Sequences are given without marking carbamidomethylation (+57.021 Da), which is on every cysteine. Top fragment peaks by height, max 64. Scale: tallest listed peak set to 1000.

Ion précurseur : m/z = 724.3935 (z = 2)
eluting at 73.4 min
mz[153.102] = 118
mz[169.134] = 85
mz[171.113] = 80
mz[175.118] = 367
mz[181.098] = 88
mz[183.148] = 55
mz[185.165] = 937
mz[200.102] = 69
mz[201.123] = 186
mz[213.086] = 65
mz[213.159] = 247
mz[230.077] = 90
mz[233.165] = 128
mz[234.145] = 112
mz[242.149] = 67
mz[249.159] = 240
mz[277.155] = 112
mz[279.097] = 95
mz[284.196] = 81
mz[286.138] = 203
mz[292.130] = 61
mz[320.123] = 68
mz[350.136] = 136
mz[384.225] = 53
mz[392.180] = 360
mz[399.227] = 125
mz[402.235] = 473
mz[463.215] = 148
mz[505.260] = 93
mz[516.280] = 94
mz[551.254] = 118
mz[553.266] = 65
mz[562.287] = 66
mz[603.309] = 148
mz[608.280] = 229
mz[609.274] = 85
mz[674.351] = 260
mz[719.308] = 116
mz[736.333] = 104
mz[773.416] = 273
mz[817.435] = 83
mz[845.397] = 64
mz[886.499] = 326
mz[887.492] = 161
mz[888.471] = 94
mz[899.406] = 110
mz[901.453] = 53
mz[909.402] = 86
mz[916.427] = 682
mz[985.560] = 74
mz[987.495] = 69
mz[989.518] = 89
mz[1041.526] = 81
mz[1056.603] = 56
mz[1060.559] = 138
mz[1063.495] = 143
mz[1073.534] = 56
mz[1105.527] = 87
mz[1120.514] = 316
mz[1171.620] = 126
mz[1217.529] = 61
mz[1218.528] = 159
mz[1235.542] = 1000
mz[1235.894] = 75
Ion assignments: 234.145 [y2 +SK] | 402.235 [y4 +PA] | 516.280 [y5 +N] | 603.309 [y6 +S] | 674.351 [y7 +A] | 773.416 [y8 +V] | 886.499 [y9 +L] | 985.560 [y10 +V] | 1056.603 [y11 +A] | 277.155 [b2 +LY] | 392.180 [b3 +D] | 463.215 [b4 +A] | 562.287 [b5 +V] | 384.225 [y4-H2O] | 249.159 [a2] | 284.196 [internal AVL] | 286.138 [internal DAV] | 350.136 [internal YDA] | 399.227 [internal DAVL]
First choice: LYDAVLVASNPASK - 0.99
Elemental formula: C65H106N16O21
Calculated mass: 1446.7718 Da
Precursor error: +0.4 ppm
Intensity explained: 31%
Cleavages seen: 10 of 13
Source protein: Periplasmic L-asparaginase II (ansB, Q1LN10)
Position in protein: 179-192
Observed mass: 1446.772 Da

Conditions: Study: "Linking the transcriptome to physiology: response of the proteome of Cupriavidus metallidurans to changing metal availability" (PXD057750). Material from Cupriavidus metallidurans CH34 was analysed. The enzyme used for digestion was trypsin. How were the spectra acquired? On Orbitrap Exploris 480, using HCD.